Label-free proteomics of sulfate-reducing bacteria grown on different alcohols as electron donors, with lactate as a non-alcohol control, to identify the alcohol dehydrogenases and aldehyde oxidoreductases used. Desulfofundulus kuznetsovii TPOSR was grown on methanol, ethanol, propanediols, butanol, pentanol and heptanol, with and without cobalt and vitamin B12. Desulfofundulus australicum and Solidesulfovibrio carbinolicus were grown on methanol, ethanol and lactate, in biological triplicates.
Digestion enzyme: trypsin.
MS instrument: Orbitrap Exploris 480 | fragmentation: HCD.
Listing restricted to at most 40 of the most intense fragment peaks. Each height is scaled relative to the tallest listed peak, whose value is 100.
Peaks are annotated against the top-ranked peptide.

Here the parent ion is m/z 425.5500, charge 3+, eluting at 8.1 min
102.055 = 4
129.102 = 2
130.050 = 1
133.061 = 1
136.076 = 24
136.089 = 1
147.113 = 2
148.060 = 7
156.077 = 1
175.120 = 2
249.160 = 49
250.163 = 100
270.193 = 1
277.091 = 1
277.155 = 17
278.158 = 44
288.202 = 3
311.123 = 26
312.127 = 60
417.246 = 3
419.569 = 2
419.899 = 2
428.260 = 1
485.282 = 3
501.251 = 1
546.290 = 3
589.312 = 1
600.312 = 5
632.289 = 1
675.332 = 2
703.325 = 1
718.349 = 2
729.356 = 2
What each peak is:
m/z 175.120: y1
m/z 288.202: y2
m/z 417.246: y3
m/z 546.290: y4
m/z 675.332: y5
m/z 270.193: b2
m/z 428.260: b4
m/z 485.282: b5
m/z 600.312: b6
m/z 729.356: b7
m/z 102.055: imm(E)
Assignment: RLTGGDEEELR
Assignment confidence: good
Other possibilities: n/a
PTMs: none; Monoisotopic mass: 1273.6262 Da; Error: +1.5 ppm; Cleavages seen: 8 of 10; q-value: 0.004; Neutral mass: 1273.628 Da; Cleavage: one end was not made by the enzyme; Residues whose order the peaks leave open: R1-L2, T3-G4